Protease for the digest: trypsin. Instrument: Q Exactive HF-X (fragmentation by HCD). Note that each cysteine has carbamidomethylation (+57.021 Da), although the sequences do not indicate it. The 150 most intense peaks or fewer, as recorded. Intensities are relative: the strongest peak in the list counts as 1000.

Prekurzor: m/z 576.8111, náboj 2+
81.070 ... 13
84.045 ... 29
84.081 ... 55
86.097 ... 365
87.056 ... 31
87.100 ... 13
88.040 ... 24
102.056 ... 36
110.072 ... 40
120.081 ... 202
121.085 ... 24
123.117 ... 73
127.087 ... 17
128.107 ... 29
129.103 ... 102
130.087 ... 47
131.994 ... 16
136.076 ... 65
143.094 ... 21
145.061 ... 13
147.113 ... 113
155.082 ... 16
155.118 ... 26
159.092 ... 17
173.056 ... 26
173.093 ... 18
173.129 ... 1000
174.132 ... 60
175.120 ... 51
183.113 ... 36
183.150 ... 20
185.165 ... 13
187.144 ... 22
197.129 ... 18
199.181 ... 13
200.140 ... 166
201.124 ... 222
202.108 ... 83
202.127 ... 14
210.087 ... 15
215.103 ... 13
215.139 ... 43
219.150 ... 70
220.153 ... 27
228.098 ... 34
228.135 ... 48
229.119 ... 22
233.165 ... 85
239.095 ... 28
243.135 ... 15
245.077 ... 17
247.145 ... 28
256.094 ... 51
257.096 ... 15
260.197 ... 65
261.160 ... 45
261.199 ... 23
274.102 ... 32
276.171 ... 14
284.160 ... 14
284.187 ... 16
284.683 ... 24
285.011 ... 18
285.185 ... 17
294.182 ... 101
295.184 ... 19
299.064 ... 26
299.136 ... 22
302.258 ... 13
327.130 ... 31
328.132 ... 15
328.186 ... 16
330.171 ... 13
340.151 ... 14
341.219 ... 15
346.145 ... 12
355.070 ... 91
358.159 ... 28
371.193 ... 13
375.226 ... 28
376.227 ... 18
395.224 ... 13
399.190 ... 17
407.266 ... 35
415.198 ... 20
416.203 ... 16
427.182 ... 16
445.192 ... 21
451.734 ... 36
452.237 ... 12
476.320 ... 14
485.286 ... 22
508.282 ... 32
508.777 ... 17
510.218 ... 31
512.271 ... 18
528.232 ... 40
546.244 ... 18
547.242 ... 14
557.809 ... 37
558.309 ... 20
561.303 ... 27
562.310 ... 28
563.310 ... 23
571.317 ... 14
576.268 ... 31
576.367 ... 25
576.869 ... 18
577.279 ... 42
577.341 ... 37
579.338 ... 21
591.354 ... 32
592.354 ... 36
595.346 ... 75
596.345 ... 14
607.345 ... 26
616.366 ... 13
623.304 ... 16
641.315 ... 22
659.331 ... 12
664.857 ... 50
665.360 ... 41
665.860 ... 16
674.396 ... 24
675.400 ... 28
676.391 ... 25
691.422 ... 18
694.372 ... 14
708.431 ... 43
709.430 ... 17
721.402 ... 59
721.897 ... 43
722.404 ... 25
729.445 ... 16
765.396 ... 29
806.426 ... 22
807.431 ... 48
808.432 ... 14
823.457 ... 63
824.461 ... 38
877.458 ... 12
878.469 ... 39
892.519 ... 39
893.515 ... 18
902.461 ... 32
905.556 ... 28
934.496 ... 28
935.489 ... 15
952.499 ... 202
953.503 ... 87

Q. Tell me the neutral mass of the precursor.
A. 1151.608 Da, where the mass equals 2 times (m/z − 1.00728).

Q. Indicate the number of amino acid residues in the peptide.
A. Length: 10 residues.

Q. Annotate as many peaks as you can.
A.
* 147.113 = y1 +K
* 294.182 = y2 +F
* 407.266 = y3 +I
* 595.346 = y5 +ST
* 708.431 = y6 +L
* 823.457 = y7 +D
* 952.499 = y8 +E
* 201.124 = b2 +SI
* 445.192 = b4 +ED
* 129.103 = y1-H2O
* 130.087 = y1-NH3
* 276.171 = y2-H2O
* 806.426 = y7-NH3
* 934.496 = y8-H2O
* 183.113 = b2-H2O
* 427.182 = b4-H2O
* 173.129 = a2
* 187.144 = int(TI-CO)
* 197.129 = int(TI-H2O)
* 215.139 = int(TI)
* 229.119 = int(DL)
* 233.165 = int(IF-CO)
* 243.135 = int(IE)
* 245.077 = int(ED)
* 261.160 = int(IF)
* 340.151 = int(IED-H2O)
* 358.159 = int(IED)
* 84.045 = imm E-H2O
* 84.081 = imm K-NH3
* 86.097 = imm L/I
* 88.040 = imm D
* 102.056 = imm E
* 120.081 = imm F
* 87.100 = imm L/I 13C
* 121.085 = imm F 13C
* 174.132 = a2 13C
* 202.127 = b2 13C
* 295.184 = y2 13C
* 596.345 = y5 13C
* 709.430 = y6 13C
* 824.461 = y7 13C
* 953.503 = y8 13C

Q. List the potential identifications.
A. SIEDLSTIFK, secure, 99%

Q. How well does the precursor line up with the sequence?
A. From the calculated m/z, 576.8110, an error of +0.2 ppm follows.

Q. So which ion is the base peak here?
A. The peak at m/z 173.129 is the ion a2, which here means the first 2 residues (SI), charge 1+, minus CO.

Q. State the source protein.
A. Soluble NSF Attachment Protein (SNAP) Receptor (SNARE) (SNR4, D7G2Z0), residues 228 to 237.